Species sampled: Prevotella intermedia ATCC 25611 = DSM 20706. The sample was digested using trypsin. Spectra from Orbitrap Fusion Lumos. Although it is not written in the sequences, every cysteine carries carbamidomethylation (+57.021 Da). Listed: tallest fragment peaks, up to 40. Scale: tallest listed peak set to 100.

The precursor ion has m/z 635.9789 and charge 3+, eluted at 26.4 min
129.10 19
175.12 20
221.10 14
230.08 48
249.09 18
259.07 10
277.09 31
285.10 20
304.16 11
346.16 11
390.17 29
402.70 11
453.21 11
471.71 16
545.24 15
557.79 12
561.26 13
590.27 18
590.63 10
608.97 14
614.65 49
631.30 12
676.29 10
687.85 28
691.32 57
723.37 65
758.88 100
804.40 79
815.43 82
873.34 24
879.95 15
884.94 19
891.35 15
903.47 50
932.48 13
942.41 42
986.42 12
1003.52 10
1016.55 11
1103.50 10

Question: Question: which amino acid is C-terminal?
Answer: Arginine (R)

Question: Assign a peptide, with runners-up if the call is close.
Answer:
  M[Oxidation]ELAALEQ[Deamidated]AKKDQEER [high]

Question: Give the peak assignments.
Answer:
758.88	y13(2+)
815.43	y14(2+)
723.37	y12(2+)
614.65	precursor-CH4SO(3+)
277.09	b2
390.17	b3
687.85	y11(2+)
175.12	y1
249.09	a2
879.95	y15(2+)
561.26	y4
932.48	y7
631.30	y10(2+)
304.16	y2
1003.52	y8
259.07	b2-H2O
676.29	y5

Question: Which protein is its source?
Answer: Energy transducer TonB (CTM59_03910, A0A2M8TMU7), residues 75 to 90; it is shared, with other genes numbering 5.

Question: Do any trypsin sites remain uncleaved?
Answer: Missed after K10 and K11; count 2.

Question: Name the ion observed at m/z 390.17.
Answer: Identity of m/z 390.17: b3 - the first 3 residues (MEL), charge 1+.

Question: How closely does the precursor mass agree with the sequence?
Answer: The m/z calculates to 635.9789, so the error is 0.0 ppm.